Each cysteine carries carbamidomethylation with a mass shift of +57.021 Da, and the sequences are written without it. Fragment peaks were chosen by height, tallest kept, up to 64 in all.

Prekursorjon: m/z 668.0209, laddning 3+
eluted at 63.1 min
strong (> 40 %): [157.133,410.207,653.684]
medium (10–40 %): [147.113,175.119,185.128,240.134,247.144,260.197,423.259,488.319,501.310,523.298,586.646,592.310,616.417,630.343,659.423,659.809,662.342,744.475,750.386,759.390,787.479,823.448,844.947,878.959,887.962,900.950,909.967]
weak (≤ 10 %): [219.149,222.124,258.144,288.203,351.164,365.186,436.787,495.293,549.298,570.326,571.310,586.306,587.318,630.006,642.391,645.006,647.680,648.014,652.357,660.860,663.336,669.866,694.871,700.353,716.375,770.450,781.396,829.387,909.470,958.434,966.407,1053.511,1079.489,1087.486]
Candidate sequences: {"[+43.0058]-ALEKEEEEEKQKSLLR": "75%", "ALEKEEEEEKQK[+43.0058]SLLR": "20%"}
The site of the modification is ambiguous.
Precursor neutral mass: 2001.041 Da
Annotation for the leading candidate: y1 = 175.119, y2 = 288.203, y4 = 488.319, y5 = 616.417, y6 = 744.475, y7²⁺ = 436.787, y8²⁺ = 501.310, y10²⁺ = 630.343, y11²⁺ = 694.871, y12²⁺ = 759.390, y13²⁺ = 823.448, y13³⁺ = 549.298, y14²⁺ = 887.962, y14³⁺ = 592.310, y15³⁺ = 630.006, y12-H2O²⁺ = 750.386, y14-H2O²⁺ = 878.959, p-NH3³⁺ = 662.342

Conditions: This one is from Homo sapiens. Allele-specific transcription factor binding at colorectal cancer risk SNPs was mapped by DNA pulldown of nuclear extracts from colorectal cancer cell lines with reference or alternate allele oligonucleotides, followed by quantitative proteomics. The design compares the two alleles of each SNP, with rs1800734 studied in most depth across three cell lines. Experimental condition: strain: LoVo. Digest: trypsin. The peptide ions were fragmented by HCD.